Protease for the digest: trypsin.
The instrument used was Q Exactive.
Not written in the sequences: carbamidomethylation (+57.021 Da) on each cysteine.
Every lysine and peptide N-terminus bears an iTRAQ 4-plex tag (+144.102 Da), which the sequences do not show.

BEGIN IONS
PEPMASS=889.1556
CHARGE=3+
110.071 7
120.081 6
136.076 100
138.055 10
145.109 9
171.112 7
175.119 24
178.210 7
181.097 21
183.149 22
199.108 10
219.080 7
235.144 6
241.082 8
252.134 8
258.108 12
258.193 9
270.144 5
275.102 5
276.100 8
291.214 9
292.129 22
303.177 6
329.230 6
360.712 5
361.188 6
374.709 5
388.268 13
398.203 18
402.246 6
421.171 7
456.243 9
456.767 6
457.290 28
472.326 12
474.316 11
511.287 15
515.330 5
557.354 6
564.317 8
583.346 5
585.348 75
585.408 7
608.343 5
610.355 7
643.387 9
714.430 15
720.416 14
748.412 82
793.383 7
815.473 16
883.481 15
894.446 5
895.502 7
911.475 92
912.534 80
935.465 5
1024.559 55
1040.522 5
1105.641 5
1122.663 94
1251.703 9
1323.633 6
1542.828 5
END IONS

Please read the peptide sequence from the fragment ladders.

Precursor record: m/z 889.1556 | charge 3+ | neutral mass 2664.445 Da.

Beginning at water plus a proton (19.018), read the y ions from the C-terminus:
y1 175.119: +156.101 = R
y2 303.177: +128.058 = Q
y3 402.246: +99.069 = V
y4 515.330: +113.084 = L/I
y5 643.387: +128.057 = Q
y6 714.430: +71.043 = A
y7 815.473: +101.043 = T
y8 912.534: +97.061 = P
y10 1122.663: +210.129 = perhaps L/I + P (order unknown)
y11 1251.703: +129.040 = E
y13 1542.828: +291.125 = perhaps Q + Y (order unknown)
From the last y ion to the intact peptide (MH+): 1122.62 = a gap, left open

Series: b; read from: N-terminus; start: a proton (1.007):
b1 258.193: +257.186 = L/I with the terminal +144.10
b2 329.230: +71.037 = A
b3 457.290: +128.060 = Q
b4 585.348: +128.058 = Q
b5 748.412: +163.064 = Y
b6 911.475: +163.063 = Y
b7 1024.559: +113.084 = L/I

Given the precursor mass, the b ion at 1024.559 and the y ion at 1542.828 break bonds that are 99.07 apart: V

Result: LAQQYYLV[291.125]E[210.129]PTAQLVQR, incomplete where a mass is shown. L = Leu or Ile.

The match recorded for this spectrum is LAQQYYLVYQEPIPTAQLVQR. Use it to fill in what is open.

291.125: YQ, 291.122 by calculation
210.129: PI, 210.137 by calculation
Whole peptide: calculated 2664.440 Da, measured 2664.445.

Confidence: 0.99
Labelled peaks:
m/z 136.076: imm(Y)
m/z 145.109: whole tag
m/z 171.112: internal PT-CO
m/z 175.119: y1
m/z 181.097: internal PT-H2O
m/z 199.108: internal PT
m/z 252.134: internal PTA-H2O
m/z 258.108: internal QE
m/z 258.193: b1
m/z 270.144: internal PTA
m/z 292.129: internal QY
m/z 303.177: y2
m/z 329.230: b2
m/z 398.203: internal PTAQ
m/z 402.246: y3
m/z 421.171: internal YQE
m/z 456.767: y8++
m/z 457.290: b3
m/z 511.287: internal PTAQL
m/z 515.330: y4
m/z 557.354: a4
m/z 585.348: b4
m/z 608.343: internal PIPTAQ
m/z 610.355: internal PTAQLV
m/z 643.387: y5
m/z 714.430: y6
m/z 720.416: a5
m/z 748.412: b5
m/z 815.473: y7
m/z 883.481: p-NH3+++
m/z 894.446: b6-NH3
m/z 895.502: y8-NH3
m/z 911.475: b6
m/z 912.534: y8
m/z 1024.559: b7
m/z 1105.641: y10-NH3
m/z 1122.663: y10
m/z 1251.703: y11
m/z 1542.828: y13